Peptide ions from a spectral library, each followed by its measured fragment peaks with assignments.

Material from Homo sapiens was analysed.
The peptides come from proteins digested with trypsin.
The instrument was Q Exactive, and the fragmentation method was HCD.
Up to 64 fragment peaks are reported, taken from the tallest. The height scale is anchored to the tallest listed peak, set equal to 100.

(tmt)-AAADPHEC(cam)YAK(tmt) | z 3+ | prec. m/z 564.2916
110.07 [28%] <immonium H>
133.06 [2%]
158.09 [2%]
162.10 [3%]
166.06 [13%]
175.12 [12%]
178.19 [5%]
200.10 [2%]
207.12 [9%] <int PH-CO>
230.17 [17%] <tag ion>
235.12 [44%] <int PH>
239.11 [4%] <int HE-CO>
248.18 [3%]
249.10 [3%] <int HE-H2O>
267.11 [9%] <int HE>
273.21 [3%] <a1>
301.21 [8%] <b1>
318.12 [3%]
344.25 [3%] <a2>
364.16 [7%] <int PHE>
372.24 [9%] <b2>
376.28 [13%] <y1>
382.72 [3%]
396.71 [2%] <b6²⁺>
413.12 [4%]
432.23 [4%]
443.28 [11%] <b3>
444.29 [2%]
447.31 [20%] <y2>
451.23 [3%]
460.31 [3%]
461.74 [4%]
468.24 [8%]
486.32 [7%]
489.27 [3%]
500.75 [3%]
502.28 [3%]
510.79 [81%]
518.76 [25%] <y6²⁺>
523.75 [7%]
523.78 [41%]
524.19 [2%] <int PHEC(cam)>
526.21 [2%]
532.29 [53%]
542.79 [12%]
545.34 [5%]
555.78 [6%]
557.31 [3%]
558.28 [2%] <parent-H2O³⁺>
558.31 [100%] <b4>
567.29 [11%] <y7²⁺>
596.33 [2%]
597.25 [2%]
610.38 [18%] <y3>
655.36 [7%] <b5>
770.41 [30%] <y4>
846.46 [3%]
862.44 [4%]
865.45 [4%]
866.49 [5%]
867.49 [6%]
872.44 [2%]
881.44 [5%] <y5-H2O>
899.45 [32%] <y5>
Confidence: secure, 99%

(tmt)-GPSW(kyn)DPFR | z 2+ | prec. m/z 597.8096
102.06 [1%]
112.09 [1%] <immonium R-NH3>
115.09 [1%]
116.07 [2%]
120.08 [5%] <immonium F>
136.08 [2%]
146.06 [1%]
158.09 [3%] <y1-NH3>
159.09 [1%] <immonium W>
174.06 [1%]
175.12 [31%] <y1>
176.16 [2%]
178.18 [2%]
178.19 [8%]
185.09 [1%] <int PS>
186.15 [1%]
188.16 [2%]
190.10 [2%]
217.13 [7%] <int PF-CO>
230.17 [18%] <tag ion>
245.13 [5%] <int PF>
248.18 [1%]
259.20 [2%] <a1>
262.16 [2%]
271.07 [1%]
287.19 [8%] <b1>
305.16 [7%] <y2-NH3>
322.19 [2%] <y2>
332.17 [2%]
343.25 [1%]
359.21 [2%]
376.28 [1%]
401.23 [5%] <y3-H2O>
401.27 [1%]
402.21 [13%] <y3-NH3>
419.24 [100%] <y3>
443.28 [1%] <a3>
471.28 [3%] <b3>
488.30 [12%]
490.19 [3%] <int PSW(kyn)D>
514.36 [1%]
517.24 [1%] <y4-NH3>
614.30 [1%]
643.34 [1%] <b4-H2O>
661.35 [7%] <b4>
678.38 [2%]
704.39 [7%]
707.32 [2%] <y5-NH3>
758.37 [2%] <b5-H2O>
776.38 [62%] <b5>
908.43 [2%] <y7>
965.45 [3%]
992.51 [2%]
1019.46 [2%]
1036.48 [6%]
1037.48 [7%]
1039.49 [3%]
1040.49 [3%]
Confidence: probable, 90%

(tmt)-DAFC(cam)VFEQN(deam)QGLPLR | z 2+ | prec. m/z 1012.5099
120.08 [6%] <immonium F>
159.09 [10%]
173.15 [7%]
175.12 [23%] <y1>
175.14 [9%]
178.19 [45%]
183.15 [14%] <int LP-CO>
186.15 [5%]
188.16 [5%]
211.14 [12%] <int LP>
228.17 [6%]
230.17 [69%] <tag ion>
271.18 [8%] <y2-NH3>
273.21 [11%]
276.19 [7%]
315.26 [15%]
325.22 [5%]
343.26 [13%]
345.20 [33%] <b1>
368.23 [42%] <y3-NH3>
376.28 [15%]
385.26 [15%] <y3>
388.24 [14%] <a2>
390.24 [6%]
412.15 [6%]
414.29 [11%]
416.23 [24%] <b2>
431.32 [7%]
447.26 [11%]
505.32 [6%]
535.31 [10%] <a3>
555.36 [9%] <y5>
563.30 [20%] <b3>
585.39 [5%]
618.40 [7%]
632.33 [12%]
665.41 [15%]
666.39 [15%] <y6-NH3>
683.42 [100%] <y6>
690.36 [11%]
695.34 [20%] <a4>
709.40 [8%]
719.45 [4%]
723.33 [35%] <b4>
752.44 [11%]
777.39 [14%]
794.41 [11%] <a5>
798.45 [13%] <y7>
822.40 [25%] <b5>
926.51 [6%] <y8>
962.98 [5%]
969.47 [16%] <b6>
969.54 [8%]
982.53 [7%]
991.04 [11%]
993.43 [8%]
1021.43 [16%]
1055.55 [5%] <y9>
1098.51 [10%] <b7>
1106.52 [6%]
1134.51 [9%]
1202.62 [6%] <y10>
1226.57 [5%] <b8>
1341.60 [6%] <b9>
Confidence: secure, 99%

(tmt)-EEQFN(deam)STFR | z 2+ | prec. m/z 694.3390
102.06 [7%] <immonium E>
110.07 [4%]
112.09 [4%] <immonium R-NH3>
116.07 [4%]
120.08 [21%] <immonium F>
158.09 [11%] <y1-NH3>
175.12 [43%] <y1>
178.18 [4%]
178.19 [15%]
190.10 [6%]
221.13 [5%] <int TF-CO>
230.17 [32%] <tag ion>
248.18 [7%]
249.12 [5%] <int TF>
301.21 [4%]
305.16 [17%] <y2-NH3>
322.19 [5%] <y2>
331.22 [9%] <a1>
359.21 [14%] <b1>
402.26 [4%]
423.24 [4%] <y3>
460.26 [5%] <a2>
466.24 [7%]
488.26 [23%] <b2>
489.24 [11%]
492.26 [5%] <y4-H2O>
493.24 [5%] <y4-NH3>
503.30 [4%]
510.27 [100%] <y4>
531.30 [27%]
536.25 [5%]
554.31 [4%]
579.29 [7%]
588.32 [7%] <a3>
607.28 [4%] <y5-H2O>
608.27 [5%] <y5-NH3>
616.32 [28%] <b3>
618.29 [14%]
625.30 [16%] <y5>
634.35 [5%]
662.34 [37%]
685.33 [7%] <parent-H2O²⁺>
733.31 [7%]
733.41 [5%]
735.39 [8%] <a4>
761.41 [14%]
763.38 [10%] <b4>
772.36 [5%] <y6>
781.39 [9%]
848.34 [8%]
878.41 [42%] <b5>
890.45 [18%]
900.42 [5%] <y7>
963.37 [5%]
965.44 [8%] <b6>
1029.46 [6%] <y8>
1038.50 [4%] <a7>
1048.48 [5%] <b7-H2O>
1066.49 [3%] <b7>
1091.43 [6%]
1092.43 [8%]
1212.52 [4%]
1229.54 [17%]
1233.55 [9%]
Confidence: secure, 99%

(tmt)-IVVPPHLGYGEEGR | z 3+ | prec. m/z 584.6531
101.07 [4%]
110.07 [5%] <immonium H>
120.08 [8%]
133.04 [10%]
158.09 [6%] <y1-NH3>
173.13 [5%]
175.12 [19%] <y1>
178.19 [8%]
230.17 [10%] <tag ion>
232.14 [7%] <y2>
235.12 [4%] <int PH>
315.26 [5%] <a1>
319.73 [16%]
326.15 [5%]
343.25 [13%] <b1>
344.16 [6%] <y3-NH3>
360.28 [8%]
361.18 [23%] <y3>
376.28 [6%]
422.78 [4%]
428.77 [5%]
436.78 [5%] <b6²⁺>
441.76 [5%]
442.32 [26%] <b2>
491.22 [5%]
497.33 [19%]
508.25 [42%]
514.36 [22%]
541.39 [100%] <b3>
541.69 [4%]
547.25 [6%] <y5>
550.35 [4%]
566.35 [9%]
591.40 [5%]
617.38 [5%]
629.37 [4%]
636.35 [19%]
657.36 [12%]
662.33 [12%]
662.37 [8%]
674.39 [13%]
679.35 [7%]
710.31 [5%] <y6>
728.40 [4%]
745.42 [10%]
747.38 [7%]
764.41 [12%]
767.33 [32%] <y7>
773.36 [9%]
790.38 [13%]
797.42 [5%]
807.41 [6%]
814.45 [11%]
815.43 [7%]
832.46 [18%]
877.49 [7%]
880.42 [25%] <y8>
903.47 [6%]
945.54 [5%]
964.52 [5%]
990.50 [5%]
1017.47 [8%] <y9>
1090.62 [4%]
1114.53 [6%] <y10>
Confidence: probable, 90%